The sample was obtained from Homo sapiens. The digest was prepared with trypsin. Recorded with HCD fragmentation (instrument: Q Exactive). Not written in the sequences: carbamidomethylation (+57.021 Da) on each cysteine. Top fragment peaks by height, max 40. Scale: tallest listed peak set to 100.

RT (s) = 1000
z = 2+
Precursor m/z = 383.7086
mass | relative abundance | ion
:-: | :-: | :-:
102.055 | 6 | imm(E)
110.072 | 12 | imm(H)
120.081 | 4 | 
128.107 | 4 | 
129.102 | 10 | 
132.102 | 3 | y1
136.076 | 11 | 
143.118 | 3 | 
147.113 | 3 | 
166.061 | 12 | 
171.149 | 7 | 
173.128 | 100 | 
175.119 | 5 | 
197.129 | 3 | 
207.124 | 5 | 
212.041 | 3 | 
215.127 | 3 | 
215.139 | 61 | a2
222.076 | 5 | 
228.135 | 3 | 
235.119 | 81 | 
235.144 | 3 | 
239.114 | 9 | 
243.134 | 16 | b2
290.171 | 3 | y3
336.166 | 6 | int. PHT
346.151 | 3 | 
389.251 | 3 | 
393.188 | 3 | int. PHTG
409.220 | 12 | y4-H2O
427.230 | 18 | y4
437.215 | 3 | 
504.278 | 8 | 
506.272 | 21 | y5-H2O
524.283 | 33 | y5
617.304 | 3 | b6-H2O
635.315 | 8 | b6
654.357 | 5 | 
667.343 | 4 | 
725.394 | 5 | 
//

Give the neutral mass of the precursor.
Neutral mass = 2 × (m/z − 1.00728) = 765.403 Da.

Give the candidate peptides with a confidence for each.
IEPHTGL - 0.95

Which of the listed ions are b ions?
b2 and b6.